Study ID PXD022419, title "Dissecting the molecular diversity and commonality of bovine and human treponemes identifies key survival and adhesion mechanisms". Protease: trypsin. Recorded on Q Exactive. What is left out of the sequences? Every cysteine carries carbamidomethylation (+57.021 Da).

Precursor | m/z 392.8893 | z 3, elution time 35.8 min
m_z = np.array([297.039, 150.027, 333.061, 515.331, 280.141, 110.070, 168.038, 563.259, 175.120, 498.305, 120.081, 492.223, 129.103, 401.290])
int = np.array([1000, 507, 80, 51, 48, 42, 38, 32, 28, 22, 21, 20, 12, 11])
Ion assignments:
- 110.070: imm H
- 175.120: y1
- 280.141: b3
- 401.290: y3
- 492.223: b5
- 498.305: y4-NH3
- 515.331: y4
- 563.259: b6
Peptide: AAHPDAVNLLR 90%
PTMs: none
Elemental formula: C51H85N17O15
Theoretical neutral mass: 1175.6411 Da
Precursor mass error: +4.2 ppm
Explained intensity: 13%
Cleavages seen: 6 of 10
Protein: Alpha-D-phosphohexomutase alpha/beta/alpha domain-containing protein (HMPREF9195_00290, A0AA87TH41)
Protein positions: 167-177